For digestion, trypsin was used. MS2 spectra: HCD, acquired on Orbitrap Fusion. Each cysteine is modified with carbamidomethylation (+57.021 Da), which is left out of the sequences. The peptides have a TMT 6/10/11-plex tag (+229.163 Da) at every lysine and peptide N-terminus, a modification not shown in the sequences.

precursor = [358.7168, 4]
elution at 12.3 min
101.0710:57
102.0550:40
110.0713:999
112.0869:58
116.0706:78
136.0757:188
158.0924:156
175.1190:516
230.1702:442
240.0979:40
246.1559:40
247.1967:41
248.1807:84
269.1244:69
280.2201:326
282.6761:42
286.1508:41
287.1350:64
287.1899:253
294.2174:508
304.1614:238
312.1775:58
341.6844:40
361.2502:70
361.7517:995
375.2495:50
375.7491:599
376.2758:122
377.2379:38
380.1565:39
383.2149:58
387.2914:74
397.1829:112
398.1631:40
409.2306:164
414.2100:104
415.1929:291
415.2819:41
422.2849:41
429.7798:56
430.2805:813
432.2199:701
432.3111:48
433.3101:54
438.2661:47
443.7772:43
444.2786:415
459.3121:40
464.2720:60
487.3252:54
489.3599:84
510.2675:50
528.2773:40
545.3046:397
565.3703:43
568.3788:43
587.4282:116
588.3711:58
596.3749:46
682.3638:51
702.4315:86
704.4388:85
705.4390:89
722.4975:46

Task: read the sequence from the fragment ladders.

For the precursor at m/z 358.7168 in charge state 4+, the neutral mass is 1430.838 Da.

y-ion ladder, read starting at the C-terminus, from H2O plus a proton (19.018):
y1 175.1190: +156.1012 = R
y2 304.1614: +129.0424 = E
y3 432.2199: +128.0585 = Q
y4 545.3046: +113.0847 = L/I
y5 682.3638: +137.0592 = H
Last y -> MH+ (whole peptide): 749.48 = a gap, perhaps K(+229.16) + Y, after taking off the terminal +229.16

So far the sequence reads <749.48>HLQER, with masses in place of the unread parts. L stands for leucine or isoleucine, which have the same mass.

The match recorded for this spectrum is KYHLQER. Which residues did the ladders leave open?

The gap of 749.48 is (+229.16)-K(+229.16)Y, calculated 749.484.
Its calculated mass is 1430.840 Da, and the precursor gives 1430.838.

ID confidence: 99%
Explained peaks: 110.0713 imm. H, 432.2199 y3, 375.7491 b2 2+, 175.1190 y1, 294.2174 b1 2+, 230.1702 cleaved tag, 444.2786 b3 2+, 545.3046 y4, 415.1929 y3-NH3, 304.1614 y2, 136.0757 imm. Y, 158.0924 y1-NH3, 587.4282 b1, 414.2100 y3-H2O, 287.1350 y2-NH3, 112.0869 imm. R-NH3, 101.0710 imm. Q, 682.3638 y5, 722.4975 a2, 286.1508 y2-H2O, 341.6844 y5 2+, 528.2773 y4-NH3, 102.0550 imm. E